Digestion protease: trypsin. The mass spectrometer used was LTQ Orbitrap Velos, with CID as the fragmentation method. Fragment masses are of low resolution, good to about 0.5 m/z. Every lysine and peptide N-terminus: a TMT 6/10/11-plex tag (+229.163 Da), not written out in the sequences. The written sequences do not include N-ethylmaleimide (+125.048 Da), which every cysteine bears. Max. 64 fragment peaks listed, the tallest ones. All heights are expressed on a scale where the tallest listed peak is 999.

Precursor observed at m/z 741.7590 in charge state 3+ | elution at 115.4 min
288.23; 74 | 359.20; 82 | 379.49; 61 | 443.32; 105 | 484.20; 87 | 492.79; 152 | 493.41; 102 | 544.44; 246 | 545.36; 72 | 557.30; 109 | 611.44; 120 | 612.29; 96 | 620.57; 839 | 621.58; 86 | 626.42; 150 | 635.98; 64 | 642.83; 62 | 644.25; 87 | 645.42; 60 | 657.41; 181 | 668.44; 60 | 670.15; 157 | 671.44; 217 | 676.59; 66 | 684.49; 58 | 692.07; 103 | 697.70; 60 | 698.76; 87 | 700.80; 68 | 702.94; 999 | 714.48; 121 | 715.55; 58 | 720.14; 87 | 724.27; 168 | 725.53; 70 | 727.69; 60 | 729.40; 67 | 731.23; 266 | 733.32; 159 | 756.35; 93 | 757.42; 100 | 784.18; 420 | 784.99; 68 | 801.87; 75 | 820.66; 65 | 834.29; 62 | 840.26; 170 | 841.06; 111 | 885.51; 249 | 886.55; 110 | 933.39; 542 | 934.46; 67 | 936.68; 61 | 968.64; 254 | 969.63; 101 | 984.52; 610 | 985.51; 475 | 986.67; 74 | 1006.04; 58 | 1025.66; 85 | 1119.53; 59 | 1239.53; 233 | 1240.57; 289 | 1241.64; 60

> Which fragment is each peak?
mz,ion
288.23,y2+
359.20,y3+
657.41,y6+
756.35,y7+
1239.53,y11+
620.57,y11++
557.30,b3+
644.25,b4+
757.42,b5+
885.51,b6+
984.52,b7+
492.79,b7++
784.18,b12++
933.39,b15++
968.64,b16++
611.44,y11-H2O++
626.42,b4-H2O+
729.40,a5+
670.15,y12++ or b10++
886.55,b6+ iso1
985.51,b7+ iso1

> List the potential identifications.
DLVSLQVPEEQVLNAALR
Assignment confidence: 99%
Other possibilities: -

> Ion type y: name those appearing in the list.
y2, y3, y6, y7 and y11.

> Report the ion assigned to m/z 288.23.
The ion y2+ gives the peak at m/z 288.23; it corresponds to the last 2 residues (LR), charge 1+.